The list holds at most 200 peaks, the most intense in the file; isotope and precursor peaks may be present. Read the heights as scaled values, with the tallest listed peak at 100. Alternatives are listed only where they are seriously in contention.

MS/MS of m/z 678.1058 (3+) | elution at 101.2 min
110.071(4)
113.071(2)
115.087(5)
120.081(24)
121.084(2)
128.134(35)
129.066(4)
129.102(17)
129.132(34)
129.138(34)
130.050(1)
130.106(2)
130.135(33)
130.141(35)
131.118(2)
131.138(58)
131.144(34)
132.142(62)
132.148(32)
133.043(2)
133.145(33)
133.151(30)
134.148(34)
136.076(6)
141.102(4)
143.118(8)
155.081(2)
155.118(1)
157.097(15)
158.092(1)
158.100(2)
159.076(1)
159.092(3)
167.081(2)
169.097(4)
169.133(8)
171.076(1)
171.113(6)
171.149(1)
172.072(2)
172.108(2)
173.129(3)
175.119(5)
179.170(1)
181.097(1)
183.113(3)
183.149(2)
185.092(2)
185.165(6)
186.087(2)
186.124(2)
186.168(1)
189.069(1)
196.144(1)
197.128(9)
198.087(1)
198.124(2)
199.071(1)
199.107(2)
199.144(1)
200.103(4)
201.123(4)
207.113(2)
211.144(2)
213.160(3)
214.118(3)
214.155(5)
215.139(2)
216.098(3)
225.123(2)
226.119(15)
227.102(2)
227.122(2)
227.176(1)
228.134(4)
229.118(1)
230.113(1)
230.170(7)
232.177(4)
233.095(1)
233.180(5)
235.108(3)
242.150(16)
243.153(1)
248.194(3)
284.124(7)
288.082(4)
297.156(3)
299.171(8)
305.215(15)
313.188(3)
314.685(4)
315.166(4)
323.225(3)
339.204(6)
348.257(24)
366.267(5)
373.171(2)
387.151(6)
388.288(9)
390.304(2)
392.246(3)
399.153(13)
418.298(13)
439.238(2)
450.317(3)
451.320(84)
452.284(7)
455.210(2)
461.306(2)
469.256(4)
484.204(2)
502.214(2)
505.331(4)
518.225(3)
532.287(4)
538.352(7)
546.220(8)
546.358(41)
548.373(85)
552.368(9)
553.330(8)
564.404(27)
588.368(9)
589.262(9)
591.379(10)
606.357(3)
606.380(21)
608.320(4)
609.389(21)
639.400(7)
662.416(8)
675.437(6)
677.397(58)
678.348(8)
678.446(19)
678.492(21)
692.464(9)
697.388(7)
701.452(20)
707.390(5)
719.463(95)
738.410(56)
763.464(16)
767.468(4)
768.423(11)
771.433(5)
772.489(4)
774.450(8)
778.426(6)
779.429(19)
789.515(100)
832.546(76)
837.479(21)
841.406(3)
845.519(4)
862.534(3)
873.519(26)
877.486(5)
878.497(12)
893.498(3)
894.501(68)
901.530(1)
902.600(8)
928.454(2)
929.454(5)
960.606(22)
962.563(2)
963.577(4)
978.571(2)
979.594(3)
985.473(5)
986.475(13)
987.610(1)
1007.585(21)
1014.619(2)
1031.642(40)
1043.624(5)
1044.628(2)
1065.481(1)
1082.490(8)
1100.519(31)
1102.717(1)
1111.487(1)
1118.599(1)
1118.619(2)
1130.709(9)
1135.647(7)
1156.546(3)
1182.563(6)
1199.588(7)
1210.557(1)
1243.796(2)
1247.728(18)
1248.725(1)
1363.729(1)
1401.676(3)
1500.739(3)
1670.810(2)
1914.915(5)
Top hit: [+304.2071]-SLTLLQAVLPQIK[+304.2071]
P(correct): 98%
PTMs: a TMTpro tag on the N-terminus and a TMTpro tag on K13 | Chemical formula: C82[13C]14H168N18[15N]4O24 | Mass error: +0.1 ppm | Backbone bonds with an ion: 12 of 12 | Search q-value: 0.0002 | Measured neutral mass: 2031.296 Da
Peak identities:
- 789.52: y(4)
- 719.46: b(4)
- 451.32: y(1)
- 832.55: b(5)
- 132.14: reporter ion
- 131.14: reporter ion
- 1031.64: b(7)
- 128.13: reporter ion
- 130.14: reporter ion
- 129.13: reporter ion
- 131.14: reporter ion
- 134.15: reporter ion
- 129.14: reporter ion
- 133.15: reporter ion
- 130.14: reporter ion
- 132.15: reporter ion
- 133.15: reporter ion
- 564.40: y(2)
- 960.61: b(6)
- 606.38: b(3)
- 701.45: b(4)-H2O
- 305.22: cleaved tag
- 588.37: b(3)-H2O
- 1130.71: b(8)
- 692.46: y(3)
- 902.60: y(5)
- 299.17: int QAV
- 452.28: int LPQI
- 339.20: int LPQ
- 675.44: y(3)-NH3
- 505.33: b(2)
- 772.49: y(4)-NH3
- 392.25: b(1)
- 313.19: int LQA
- 1014.62: b(7)-NH3
- 1243.80: b(9)
- 1102.72: a(8)

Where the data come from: Taxonomy: Rattus norvegicus. Sample details: material: hippocampus; time: aged (70 weeks old at start); tmt mix: ethanol gavage and water gavage rats; fraction: 8. Digested with trypsin. Acquisition instrument: Q Exactive HF.